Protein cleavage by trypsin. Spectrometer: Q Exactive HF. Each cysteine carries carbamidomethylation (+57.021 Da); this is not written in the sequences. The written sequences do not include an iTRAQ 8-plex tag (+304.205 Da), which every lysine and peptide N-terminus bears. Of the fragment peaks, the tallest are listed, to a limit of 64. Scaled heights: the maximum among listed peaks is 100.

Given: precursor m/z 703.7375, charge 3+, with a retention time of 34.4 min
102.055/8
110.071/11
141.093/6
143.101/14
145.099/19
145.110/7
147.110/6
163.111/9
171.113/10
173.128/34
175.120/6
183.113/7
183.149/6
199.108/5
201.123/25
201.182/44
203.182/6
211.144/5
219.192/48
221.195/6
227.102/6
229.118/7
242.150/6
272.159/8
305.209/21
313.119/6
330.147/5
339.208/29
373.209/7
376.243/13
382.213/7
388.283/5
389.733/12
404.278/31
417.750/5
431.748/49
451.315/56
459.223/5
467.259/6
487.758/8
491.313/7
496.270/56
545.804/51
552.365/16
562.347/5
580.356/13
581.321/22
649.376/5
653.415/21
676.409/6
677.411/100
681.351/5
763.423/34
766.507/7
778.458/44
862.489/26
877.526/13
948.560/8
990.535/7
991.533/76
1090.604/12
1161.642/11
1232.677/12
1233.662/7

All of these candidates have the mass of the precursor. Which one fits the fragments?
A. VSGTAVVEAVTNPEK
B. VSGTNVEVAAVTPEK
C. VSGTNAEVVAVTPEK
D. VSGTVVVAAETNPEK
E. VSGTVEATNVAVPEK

Candidate B: VSGTNVEVAAVTPEK. b and y ions matched in the spectrum: 7 for A, 17 for B, 14 for C, 7 for D and 7 for E.

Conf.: 0.99
Explained peaks:
677.411 → y3+
991.533 → b7+
451.315 → y1+
778.458 → y4+
763.423 → b5+
173.128 → VT-CO internal
404.278 → b1+
339.208 → y3++
862.489 → b6+
201.123 → VT internal
305.209 → cleaved tag
877.526 → y5+
580.356 → y2+
1090.604 → b8+
1232.677 → b10+
389.733 → y4++
1161.642 → b9+
171.113 → VA internal
272.159 → AVT internal
102.055 → Imm-E
948.560 → y6+
491.313 → b2+
183.113 → VT-H2O internal
229.118 → VE internal
242.150 → VAA internal
227.102 → PE internal
649.376 → b4+
199.108 → TP internal
562.347 → y2-H2O+